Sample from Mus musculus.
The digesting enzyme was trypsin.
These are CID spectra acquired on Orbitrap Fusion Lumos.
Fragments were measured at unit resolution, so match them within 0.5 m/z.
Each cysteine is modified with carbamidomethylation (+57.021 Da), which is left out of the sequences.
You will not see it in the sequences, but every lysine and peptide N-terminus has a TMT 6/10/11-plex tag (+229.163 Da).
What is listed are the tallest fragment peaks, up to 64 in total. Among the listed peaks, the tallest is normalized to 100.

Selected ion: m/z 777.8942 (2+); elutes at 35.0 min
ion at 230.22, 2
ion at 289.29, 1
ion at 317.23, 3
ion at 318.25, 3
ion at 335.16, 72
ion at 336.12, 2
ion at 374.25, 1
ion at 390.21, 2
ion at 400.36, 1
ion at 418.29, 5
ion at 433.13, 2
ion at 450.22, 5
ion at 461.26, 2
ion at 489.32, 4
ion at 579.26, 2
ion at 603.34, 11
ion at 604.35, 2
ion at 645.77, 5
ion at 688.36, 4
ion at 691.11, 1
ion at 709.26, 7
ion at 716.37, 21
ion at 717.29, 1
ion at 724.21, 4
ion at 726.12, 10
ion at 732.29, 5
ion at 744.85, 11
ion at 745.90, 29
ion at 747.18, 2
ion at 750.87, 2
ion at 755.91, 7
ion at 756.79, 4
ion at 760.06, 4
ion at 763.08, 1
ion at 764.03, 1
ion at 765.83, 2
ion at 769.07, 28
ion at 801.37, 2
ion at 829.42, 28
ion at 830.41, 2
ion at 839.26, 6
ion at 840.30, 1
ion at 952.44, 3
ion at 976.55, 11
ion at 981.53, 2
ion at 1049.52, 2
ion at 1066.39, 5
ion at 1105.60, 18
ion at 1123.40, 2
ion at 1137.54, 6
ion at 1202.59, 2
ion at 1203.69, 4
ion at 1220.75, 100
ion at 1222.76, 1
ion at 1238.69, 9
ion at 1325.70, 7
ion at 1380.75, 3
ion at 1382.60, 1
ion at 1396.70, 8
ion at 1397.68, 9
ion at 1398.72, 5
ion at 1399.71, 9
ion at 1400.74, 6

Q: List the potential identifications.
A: STANLIFEDCR
Confidence in the match: very high, 99%

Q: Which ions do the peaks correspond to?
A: 317.23 [b1], 318.25 [y2-17], 335.16 [y2], 390.21 [a2], 418.29 [b2], 433.13 [y3-17], 450.22 [y3], 461.26 [a3], 489.32 [b3], 579.26 [y4], 603.34 [b4], 604.35 [b4 isotope], 688.36 [a5], 709.26 [y5-17], 716.37 [b5], 717.29 [b5 isotope], 726.12 [y5], 769.07 [precursor-18^2], 829.42 [b6], 830.41 [b6 isotope], 839.26 [y6], 840.30 [y6 isotope], 952.44 [y7], 976.55 [b7], 1066.39 [y8], 1105.60 [b8], 1137.54 [y9], 1202.59 [b9-18], 1203.69 [b9-17], 1220.75 [b9], 1238.69 [y10], 1380.75 [b10]

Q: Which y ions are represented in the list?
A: y2, y3, y4, y5, y6, y7, y8, y9 and y10.

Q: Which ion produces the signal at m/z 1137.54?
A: The signal at m/z 1137.54 is annotated y9: the last 9 residues (ANLIFEDCR), charge 1+.

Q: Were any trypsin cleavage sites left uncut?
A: None.